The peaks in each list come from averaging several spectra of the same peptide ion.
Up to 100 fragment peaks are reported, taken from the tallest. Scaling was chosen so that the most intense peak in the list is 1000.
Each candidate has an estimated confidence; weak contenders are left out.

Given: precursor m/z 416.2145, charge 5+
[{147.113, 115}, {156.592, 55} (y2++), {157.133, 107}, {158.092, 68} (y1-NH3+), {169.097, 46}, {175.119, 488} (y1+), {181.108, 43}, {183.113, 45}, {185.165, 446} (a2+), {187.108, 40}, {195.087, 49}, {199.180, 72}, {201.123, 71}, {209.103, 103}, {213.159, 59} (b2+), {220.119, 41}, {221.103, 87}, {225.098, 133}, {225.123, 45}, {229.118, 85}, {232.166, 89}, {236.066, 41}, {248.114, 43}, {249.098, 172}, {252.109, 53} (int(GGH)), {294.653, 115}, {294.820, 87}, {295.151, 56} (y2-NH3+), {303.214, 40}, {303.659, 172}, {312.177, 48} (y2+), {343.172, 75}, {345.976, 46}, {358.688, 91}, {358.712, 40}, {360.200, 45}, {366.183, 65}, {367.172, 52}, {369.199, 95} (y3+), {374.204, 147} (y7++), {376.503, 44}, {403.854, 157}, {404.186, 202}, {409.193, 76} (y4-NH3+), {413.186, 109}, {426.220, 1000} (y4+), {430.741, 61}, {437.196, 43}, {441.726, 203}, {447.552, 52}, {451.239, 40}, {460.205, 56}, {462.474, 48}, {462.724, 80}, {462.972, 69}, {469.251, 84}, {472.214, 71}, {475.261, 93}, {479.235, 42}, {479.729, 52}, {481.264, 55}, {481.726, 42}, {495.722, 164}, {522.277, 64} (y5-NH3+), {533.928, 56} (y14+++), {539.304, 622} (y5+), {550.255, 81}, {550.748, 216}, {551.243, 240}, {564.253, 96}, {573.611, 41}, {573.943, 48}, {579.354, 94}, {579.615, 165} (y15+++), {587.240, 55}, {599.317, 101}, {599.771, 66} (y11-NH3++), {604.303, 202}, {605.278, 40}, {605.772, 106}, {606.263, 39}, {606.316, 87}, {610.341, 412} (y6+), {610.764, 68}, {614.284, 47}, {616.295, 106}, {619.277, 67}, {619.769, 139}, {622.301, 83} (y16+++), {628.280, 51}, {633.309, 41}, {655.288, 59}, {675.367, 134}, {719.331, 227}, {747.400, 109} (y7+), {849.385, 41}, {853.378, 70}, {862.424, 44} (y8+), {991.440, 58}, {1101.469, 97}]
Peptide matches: {"VIQHIRDESHDHAIGGHR": "99%"}
Modified residues: none
Chemical formula: C87H137N33O27
Matched intensity: 39%
Backbone bonds with an ion: 11 of 17
Source protein: UvrABC system protein C (uvrC, P0A8G0)
Position in protein: 529-546
Order not fixed by the main ion series: V1-I2, I5-H10

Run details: Species sampled: Escherichia coli. Precursors were fragmented using HCD.